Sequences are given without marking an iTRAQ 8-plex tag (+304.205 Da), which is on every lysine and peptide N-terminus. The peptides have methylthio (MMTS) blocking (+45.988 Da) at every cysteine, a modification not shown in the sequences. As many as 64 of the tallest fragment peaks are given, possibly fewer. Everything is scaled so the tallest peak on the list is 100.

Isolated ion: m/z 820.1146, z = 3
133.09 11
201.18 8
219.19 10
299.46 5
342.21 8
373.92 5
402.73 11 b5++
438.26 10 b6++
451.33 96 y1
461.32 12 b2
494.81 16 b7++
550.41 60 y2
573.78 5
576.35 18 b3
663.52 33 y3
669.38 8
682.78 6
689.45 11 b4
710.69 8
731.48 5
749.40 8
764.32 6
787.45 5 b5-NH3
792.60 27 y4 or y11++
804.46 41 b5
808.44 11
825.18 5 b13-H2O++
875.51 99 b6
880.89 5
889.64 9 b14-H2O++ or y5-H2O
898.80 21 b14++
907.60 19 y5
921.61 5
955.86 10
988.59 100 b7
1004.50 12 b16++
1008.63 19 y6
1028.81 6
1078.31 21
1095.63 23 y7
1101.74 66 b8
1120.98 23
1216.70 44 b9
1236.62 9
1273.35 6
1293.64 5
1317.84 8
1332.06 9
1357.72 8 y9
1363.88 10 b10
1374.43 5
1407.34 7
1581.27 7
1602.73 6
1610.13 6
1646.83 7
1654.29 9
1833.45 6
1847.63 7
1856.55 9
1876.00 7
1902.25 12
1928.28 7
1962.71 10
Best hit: GVDLDALLDM(+15.99)STDELVK
Reliability: fairly confident, 90%
Mods: oxidation on M10; Formula: C92[13C]14H180N24[15N]2O37S; Calculated monoisotopic mass: 2457.3134 Da; Precursor error: +3.5 ppm; Measured neutral mass: 2457.322 Da

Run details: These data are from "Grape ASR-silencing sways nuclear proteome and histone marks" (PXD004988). The sample originates from Vitis vinifera. The study examines how RNAi knockdown of the grape ASR gene VvMSA affects the nuclear proteome of embryogenic cells. Nuclear proteins from wild-type and VvMSA-RNAi cells, four biological replicates each, were split into three sequential extraction fractions. Each fraction set was compared by iTRAQ 8-plex after SCX peptide fractionation. The sample: strain: 41B embryogenic cell line; material: nuclei of embryogenic suspension cells; medium: half-strength MS medium with glycerol, maltose and naphthoxyacetic acid; extract: NaCl fraction (nucleosolic proteins); itraq mix: wild type (4 channels) and VvMSA-RNAi (4 channels). Digestion protease: trypsin. MS used: LTQ Orbitrap Velos. The fragment scans are low resolution (about ±0.5 m/z).